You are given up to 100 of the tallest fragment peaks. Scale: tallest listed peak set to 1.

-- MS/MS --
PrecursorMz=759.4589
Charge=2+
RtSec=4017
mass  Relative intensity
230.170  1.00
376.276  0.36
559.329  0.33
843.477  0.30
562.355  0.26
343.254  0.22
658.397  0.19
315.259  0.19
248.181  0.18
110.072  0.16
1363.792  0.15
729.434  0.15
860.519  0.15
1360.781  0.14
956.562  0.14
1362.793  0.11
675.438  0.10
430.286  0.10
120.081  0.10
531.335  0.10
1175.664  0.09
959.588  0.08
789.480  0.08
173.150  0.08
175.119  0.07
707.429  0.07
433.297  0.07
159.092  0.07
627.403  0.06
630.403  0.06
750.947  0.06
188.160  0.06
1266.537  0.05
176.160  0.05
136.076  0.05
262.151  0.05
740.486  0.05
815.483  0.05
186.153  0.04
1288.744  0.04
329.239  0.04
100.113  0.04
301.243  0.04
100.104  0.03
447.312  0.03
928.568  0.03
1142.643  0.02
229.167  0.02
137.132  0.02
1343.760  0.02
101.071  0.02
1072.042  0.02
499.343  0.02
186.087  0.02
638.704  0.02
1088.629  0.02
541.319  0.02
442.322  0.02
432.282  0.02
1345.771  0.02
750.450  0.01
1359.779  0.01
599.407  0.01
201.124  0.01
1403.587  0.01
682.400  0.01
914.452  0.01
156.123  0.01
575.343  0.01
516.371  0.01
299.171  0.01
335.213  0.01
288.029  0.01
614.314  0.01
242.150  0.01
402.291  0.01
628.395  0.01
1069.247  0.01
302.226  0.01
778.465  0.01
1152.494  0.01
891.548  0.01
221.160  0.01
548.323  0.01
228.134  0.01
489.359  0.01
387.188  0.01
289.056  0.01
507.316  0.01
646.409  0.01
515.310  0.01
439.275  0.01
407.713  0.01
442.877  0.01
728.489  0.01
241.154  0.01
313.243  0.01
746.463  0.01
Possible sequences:
1) [TMT6plex]-LSEVANLWK[TMT6plex]: very high, 99%
Chemical formula: C65[13C]8H118N14[15N]2O18
Monoisotopic mass: 1516.9019 Da
Intensity explained: 64%
Backbone bonds with an ion: 8 of 8
Observed mass: 1516.903 Da
Stretches of unproven order: none
Annotation:
- 376.28: y1
- 562.36: y2
- 675.44: y3
- 789.48: y4
- 860.52: y5
- 959.59: y6
- 1088.63: y7
- 1175.66: y8
- 343.25: b1
- 430.29: b2
- 559.33: b3
- 658.40: b4
- 729.43: b5
- 843.48: b6
- 956.56: b7
- 1142.64: b8
- 541.32: b3-18
- 315.26: a1
- 402.29: a2
- 531.34: a3
- 630.40: a4
- 815.48: a6
- 928.57: a7
- 750.45: prec-18^2
- 750.95: prec-17^2
- 186.09: internal AN
- 228.13: internal NL
- 299.17: internal ANL
- 387.19: internal SEVA
- 159.09: imm(W)
- 230.17: cleaved tag

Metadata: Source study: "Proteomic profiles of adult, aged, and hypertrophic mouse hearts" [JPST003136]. The origin of the sample is Mus musculus. The study examines how protein isoform usage in the mouse heart changes with age and with isoproterenol-induced pathological hypertrophy, compared with the fetal gene program. Adult and aged mice of both sexes received saline or isoproterenol by osmotic pump for 7 or 14 days. Left ventricle proteomes were multiplexed with TMT 10-plex. The sample: strain: C57BL/6J; material: heart left ventricle. Digestion: trypsin. The spectra come from Q Exactive, and fragmentation was by HCD.